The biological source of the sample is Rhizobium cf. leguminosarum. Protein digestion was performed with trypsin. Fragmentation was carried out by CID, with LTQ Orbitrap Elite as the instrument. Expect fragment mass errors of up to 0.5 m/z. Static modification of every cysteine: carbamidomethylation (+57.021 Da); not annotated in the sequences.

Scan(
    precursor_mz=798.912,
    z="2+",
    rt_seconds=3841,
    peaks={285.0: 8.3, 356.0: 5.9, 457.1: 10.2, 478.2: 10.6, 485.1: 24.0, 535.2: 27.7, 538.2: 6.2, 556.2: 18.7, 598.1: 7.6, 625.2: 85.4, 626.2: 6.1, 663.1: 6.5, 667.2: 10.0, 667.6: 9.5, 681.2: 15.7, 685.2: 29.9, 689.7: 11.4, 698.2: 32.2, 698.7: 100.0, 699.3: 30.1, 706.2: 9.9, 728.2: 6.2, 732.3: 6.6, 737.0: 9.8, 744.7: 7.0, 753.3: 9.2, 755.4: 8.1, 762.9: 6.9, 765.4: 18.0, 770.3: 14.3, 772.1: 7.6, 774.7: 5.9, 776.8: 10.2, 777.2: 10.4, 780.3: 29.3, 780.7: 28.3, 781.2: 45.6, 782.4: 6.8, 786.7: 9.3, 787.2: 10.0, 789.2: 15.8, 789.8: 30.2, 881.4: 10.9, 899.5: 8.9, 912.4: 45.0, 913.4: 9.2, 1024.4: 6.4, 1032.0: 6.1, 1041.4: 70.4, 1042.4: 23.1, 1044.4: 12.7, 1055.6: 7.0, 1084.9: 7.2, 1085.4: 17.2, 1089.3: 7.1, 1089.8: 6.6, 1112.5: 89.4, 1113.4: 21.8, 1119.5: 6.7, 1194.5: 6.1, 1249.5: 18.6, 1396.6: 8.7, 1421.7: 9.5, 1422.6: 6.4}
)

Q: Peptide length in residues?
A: 14 amino acid residues.

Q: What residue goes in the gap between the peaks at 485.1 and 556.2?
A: That is a gap of 71.1, so it matches alanine (A) (residue mass 71.0).

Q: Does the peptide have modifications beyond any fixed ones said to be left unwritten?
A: No modifications to list.

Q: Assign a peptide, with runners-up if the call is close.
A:
  TVFHAELTYGGVFR (99%)

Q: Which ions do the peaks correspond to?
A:
457.1	a4 or y8++
478.2	y4
485.1	b4
535.2	y5
538.2	b5-H2O
556.2	b5
625.2	y11++
667.2	b6-H2O
681.2	y6-NH3
685.2	b6
698.2	y6
698.7	y12++
770.3	a7
780.3	b7-H2O
789.8	precursor-H2O++
881.4	b8-H2O
899.5	b8
912.4	y8
913.4	y8 iso1
1024.4	y9-NH3
1041.4	y9
1042.4	y9 iso1
1044.4	b9-H2O
1112.5	y10
1113.4	y10 iso1
1119.5	b10
1249.5	y11
1396.6	y12
1422.6	b13

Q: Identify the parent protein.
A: Protein-export protein SecB (secB, A0A179BT61, Rhizobium leguminosarum), residues 77 to 90; number of other genes with the same peptide: 1.